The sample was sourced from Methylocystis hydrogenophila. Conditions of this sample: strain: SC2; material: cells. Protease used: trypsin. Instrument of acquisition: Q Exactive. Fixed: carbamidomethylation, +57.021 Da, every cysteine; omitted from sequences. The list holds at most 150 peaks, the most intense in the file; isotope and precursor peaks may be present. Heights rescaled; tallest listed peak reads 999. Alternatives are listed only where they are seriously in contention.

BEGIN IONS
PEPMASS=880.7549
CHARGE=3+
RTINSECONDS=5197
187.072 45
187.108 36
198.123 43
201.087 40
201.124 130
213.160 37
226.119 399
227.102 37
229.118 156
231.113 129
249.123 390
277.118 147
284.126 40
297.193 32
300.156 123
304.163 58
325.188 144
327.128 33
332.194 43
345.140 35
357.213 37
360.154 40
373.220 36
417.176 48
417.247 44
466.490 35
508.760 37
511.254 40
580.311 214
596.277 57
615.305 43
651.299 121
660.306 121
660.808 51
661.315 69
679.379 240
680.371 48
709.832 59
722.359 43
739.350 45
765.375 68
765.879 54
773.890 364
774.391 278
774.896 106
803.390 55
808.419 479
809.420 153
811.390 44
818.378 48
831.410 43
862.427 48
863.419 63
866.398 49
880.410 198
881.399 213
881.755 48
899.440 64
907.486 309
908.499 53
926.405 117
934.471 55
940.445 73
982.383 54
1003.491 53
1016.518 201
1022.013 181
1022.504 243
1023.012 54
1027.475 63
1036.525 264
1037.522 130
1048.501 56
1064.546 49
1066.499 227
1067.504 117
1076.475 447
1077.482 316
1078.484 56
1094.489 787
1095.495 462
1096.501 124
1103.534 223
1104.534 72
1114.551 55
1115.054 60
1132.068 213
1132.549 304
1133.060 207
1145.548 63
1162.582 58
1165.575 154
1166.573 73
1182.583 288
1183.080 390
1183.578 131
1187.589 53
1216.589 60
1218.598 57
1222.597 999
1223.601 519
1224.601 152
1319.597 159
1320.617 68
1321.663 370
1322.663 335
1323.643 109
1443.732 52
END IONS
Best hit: EFTGYGRDPAPQVGEEVEVYLER
How sure: 99%
Monoisotopic mass: 2639.2504 Da
Mass error: -2.8 ppm
Explained intensity: 75%
Cleavages seen: 17 of 22
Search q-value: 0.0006
Precursor neutral mass: 2639.243 Da
Fragment ions:
int(GE): 187.07
int(PQ-CO): 198.12
int(EV-CO): 201.12
int(PQ): 226.12
int(EV): 229.12
a2: 249.12
b2: 277.12
int(DPA): 284.13
y2: 304.16
int(PQV): 325.19
b3-H2O: 360.15
b4-H2O: 417.18
y3: 417.25
int(PQVGE): 511.25
y4: 580.31
b11 2+: 596.28
b12-H2O 2+: 651.30
b12 2+: 660.31
b12 2+ 13C: 660.81
b12 2+ 13C2: 661.32
y5: 679.38
b13 2+: 709.83
y13-NH3 2+: 765.38
y13-NH3 2+ 13C: 765.88
y13 2+: 773.89
y13 2+ 13C: 774.39
y13 2+ 13C2: 774.90
y6: 808.42
y6 13C: 809.42
y7: 907.49
b8: 926.41
y18 2+: 1022.01
y8: 1036.53
y8 13C: 1037.52
a10: 1066.50
a10 13C: 1067.50
b10-H2O: 1076.48
b10-H2O 13C: 1077.48
b10-H2O 13C2: 1078.48
b10: 1094.49
b10 13C: 1095.50
b10 13C2: 1096.50
y19 2+: 1103.53
y20 2+: 1132.07
y9: 1165.58
y9 13C: 1166.57
y21 2+: 1182.58
y21 2+ 13C: 1183.08
y21 2+ 13C2: 1183.58
y10: 1222.60
y10 13C: 1223.60
y10 13C2: 1224.60
b12: 1319.60
y11: 1321.66
y11 13C: 1322.66